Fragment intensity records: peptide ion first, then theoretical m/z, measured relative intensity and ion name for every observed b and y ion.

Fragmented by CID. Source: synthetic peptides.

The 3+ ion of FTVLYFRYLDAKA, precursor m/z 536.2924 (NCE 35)
249.1234   130 [b2]
289.1870   140 [y3]
348.1918   30 [b3]
404.2140   40 [y4]
418.7349   20 [y7(2+)]
461.2758   50 [b4]
464.2580   50 [b7(2+)]
492.2691   170 [y8(2+)]
517.2980   30 [y5]
573.8007   380 [y9(2+)]
602.3317   20 [b9(2+)]
624.3392   20 [b5]
630.3428   639 [y10(2+)]
659.8452   50 [b10(2+)]
679.8770   929 [y11(2+)]
680.3614   999 [y6]
695.3637   40 [b11(2+)]
730.4008   240 [y12(2+)]
759.4112   110 [b12(2+)]

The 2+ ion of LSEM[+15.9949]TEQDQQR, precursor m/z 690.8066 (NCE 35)
201.1234   20 [b2]
303.1775   360 [y2]
330.1660   70 [b3]
431.2361   749 [y3]
452.7096   90 [y7(2+)]
477.2014   210 [b4]
526.2273   230 [y8(2+)]
546.2631   919 [y4]
578.2490   90 [b5]
590.7486   559 [y9(2+)]
634.2646   440 [y10(2+)]
674.3217   999 [y5]
707.2916   100 [b6]
803.3642   609 [y6]
835.3502   240 [b7]
904.4119   839 [y7]
950.3771   440 [b8]
1051.4473   370 [y8]
1078.4358   110 [b9]
1180.4899   70 [y9]
1206.4943   130 [b10]
1267.5220   20 [y10]

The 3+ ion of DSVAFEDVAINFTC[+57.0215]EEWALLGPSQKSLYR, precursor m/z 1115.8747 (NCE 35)
373.1718   10 [b4]
518.2827   30 [y9(2+)]
520.2402   20 [b5]
574.8248   20 [y10(2+)]
631.3668   50 [y11(2+)]
649.2828   20 [b6]
764.3098   30 [b7]
863.3781   60 [b8]
888.9676   10 [y15(2+)]
934.4153   90 [b9]
968.9829   60 [y16(2+)]
978.5367   20 [y8]
1019.5068   170 [y17(2+)]
1035.5582   50 [y9]
1047.4993   100 [b10]
1093.0410   180 [y18(2+)]
1148.6422   10 [y10]
1150.0624   999 [y19(2+)]
1161.5422   10 [b11]
1206.6045   589 [y20(2+)]
1242.1230   779 [y21(2+)]
1261.7263   10 [y11]
1291.6572   160 [y22(2+)]
1308.6107   30 [b12]
1349.1707   280 [y23(2+)]
1404.6628   30 [b25(2+)]
1413.6920   280 [y24(2+)]
1487.2262   210 [y25(2+)]
1522.7448   70 [y26(2+)]

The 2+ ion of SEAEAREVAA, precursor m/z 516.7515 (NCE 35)
161.0921   120 [y2]
217.0819   110 [b2]
260.1605   10 [y3]
288.1190   40 [b3]
387.1748   10 [b7(2+)]
389.2031   20 [y4]
408.7141   60 [y8(2+)]
417.1616   60 [b4]
436.7090   280 [b8(2+)]
472.2276   999 [b9(2+)]
473.2354   230 [y9(2+)]
488.1987   20 [b5]
545.3042   50 [y5]
616.3413   110 [y6]
644.2998   30 [b6]
745.3839   70 [y7]
773.3424   50 [b7]
816.4210   210 [y8]
872.4108   589 [b8]
943.4479   30 [b9]

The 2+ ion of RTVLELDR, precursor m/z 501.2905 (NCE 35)
175.1190   390 [y1]
258.1561   10 [b2]
290.1459   20 [y2]
357.2245   30 [b3]
403.2299   280 [y3]
470.3085   110 [b4]
532.2725   30 [y4]
599.3511   370 [b5]
645.3566   50 [y5]
712.4352   100 [b6]
744.4250   70 [y6]
827.4622   999 [b7]
845.4727   230 [y7]